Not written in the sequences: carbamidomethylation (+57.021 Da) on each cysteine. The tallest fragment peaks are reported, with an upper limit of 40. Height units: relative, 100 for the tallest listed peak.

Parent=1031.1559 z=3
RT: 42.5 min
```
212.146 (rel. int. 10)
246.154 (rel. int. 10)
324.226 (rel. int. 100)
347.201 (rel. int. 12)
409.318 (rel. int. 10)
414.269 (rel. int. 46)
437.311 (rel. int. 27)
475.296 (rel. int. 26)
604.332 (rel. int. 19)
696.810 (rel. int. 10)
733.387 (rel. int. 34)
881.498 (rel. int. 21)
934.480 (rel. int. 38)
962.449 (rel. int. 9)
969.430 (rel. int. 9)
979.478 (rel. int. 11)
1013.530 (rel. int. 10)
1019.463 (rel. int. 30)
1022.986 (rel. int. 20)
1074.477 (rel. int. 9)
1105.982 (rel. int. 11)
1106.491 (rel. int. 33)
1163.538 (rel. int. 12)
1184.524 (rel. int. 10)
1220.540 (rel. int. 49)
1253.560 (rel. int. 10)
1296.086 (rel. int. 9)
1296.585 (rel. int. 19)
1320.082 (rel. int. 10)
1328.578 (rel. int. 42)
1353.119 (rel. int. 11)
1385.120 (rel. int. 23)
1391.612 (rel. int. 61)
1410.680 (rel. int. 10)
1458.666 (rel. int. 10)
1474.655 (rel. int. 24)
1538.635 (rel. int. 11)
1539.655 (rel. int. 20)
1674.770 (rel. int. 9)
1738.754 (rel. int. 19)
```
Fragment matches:
246.154 y2 +AR
347.201 y3 +T
475.296 y4 +K
604.332 y5 +E
733.387 y6 +E
962.449 y8 +ND
1019.463 y9 +G
1106.491 y10 +S
1163.538 y11 +G
1220.540 y12 +G
1391.612 y14 +GN
1538.635 y15 +M(ox)
1738.754 y17 +SL
969.430 y19(2+) +AQ
1105.982 y22(2+) +GSE
324.226 b3 +IPI
437.311 b4 +I
881.498 b9
Assignment: IPIISNSGVGSEAQSLM(ox)GNGGSGNDEEKTAR - high, 99%
PTMs: oxidation on M17
Share of listed intensity explained: 57%
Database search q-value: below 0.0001
Protein match: H(+)-exporting diphosphatase (PHATR_21183, B5Y460)
Species: Phaeodactylum tricornutum
Neutral mass: 3090.446 Da

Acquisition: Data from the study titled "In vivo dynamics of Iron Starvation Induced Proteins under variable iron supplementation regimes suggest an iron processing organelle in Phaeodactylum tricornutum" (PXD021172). Sample organism: Phaeodactylum tricornutum. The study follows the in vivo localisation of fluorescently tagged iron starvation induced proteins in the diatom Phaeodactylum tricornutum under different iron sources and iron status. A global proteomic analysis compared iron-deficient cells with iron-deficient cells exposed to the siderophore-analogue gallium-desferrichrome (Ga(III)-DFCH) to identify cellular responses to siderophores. Conditions of this sample: material: cells. The protease used was trypsin. MS used: Q Exactive Plus.